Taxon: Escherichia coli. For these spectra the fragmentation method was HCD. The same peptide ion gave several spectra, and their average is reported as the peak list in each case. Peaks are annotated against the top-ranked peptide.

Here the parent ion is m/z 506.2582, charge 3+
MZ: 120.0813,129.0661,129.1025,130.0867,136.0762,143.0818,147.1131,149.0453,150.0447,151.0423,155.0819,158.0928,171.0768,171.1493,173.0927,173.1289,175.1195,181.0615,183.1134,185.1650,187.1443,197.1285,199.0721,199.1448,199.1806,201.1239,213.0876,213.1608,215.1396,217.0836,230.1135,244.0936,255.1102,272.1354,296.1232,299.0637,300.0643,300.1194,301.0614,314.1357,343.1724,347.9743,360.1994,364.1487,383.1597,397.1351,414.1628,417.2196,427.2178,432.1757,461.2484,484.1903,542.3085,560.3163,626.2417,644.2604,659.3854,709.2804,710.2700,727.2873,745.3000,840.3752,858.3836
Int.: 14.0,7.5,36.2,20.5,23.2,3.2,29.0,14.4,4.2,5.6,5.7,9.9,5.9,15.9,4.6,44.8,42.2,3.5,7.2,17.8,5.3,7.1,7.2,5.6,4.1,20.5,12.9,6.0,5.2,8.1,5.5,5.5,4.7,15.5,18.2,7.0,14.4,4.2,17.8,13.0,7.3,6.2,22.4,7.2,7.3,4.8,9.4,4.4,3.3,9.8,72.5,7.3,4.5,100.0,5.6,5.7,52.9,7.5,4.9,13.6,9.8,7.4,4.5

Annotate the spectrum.
175.1195 is y1, 360.1994 is y3, 461.2484 is y4, 560.3163 is y5, 659.3854 is y6, 244.0936 is b2, 432.1757 is b4, 644.2604 is b6, 745.3000 is b7, 858.3836 is b8, 158.0928 is y1-NH3, 272.1354 is y2-NH3, 343.1724 is y3-NH3, 542.3085 is y5-H2O, 414.1628 is b4-H2O, 626.2417 is b6-H2O, 727.2873 is b7-H2O, 840.3752 is b8-H2O, 155.0819 is int(TA-H2O), 171.1493 is int(VV-CO), 173.0927 is int(TA), 173.1289 is int(VT-CO), 183.1134 is int(VT-H2O), 185.1650 is int(LV-CO), 187.1443 is int(TL-CO), 197.1285 is int(TL-H2O), 199.0721 is int(DT-H2O), 199.1448 is int(VV), 201.1239 is int(VT), 213.0876 is int(PD), 213.1608 is int(LV), 215.1396 is int(TL), 217.0836 is int(DT), 296.1232 is int(PDT-H2O), 300.1194 is int(SPD), 314.1357 is int(PDT), 427.2178 is int(PDTL)

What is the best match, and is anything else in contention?
QDTSPDTLVVTANR (prob. 99%)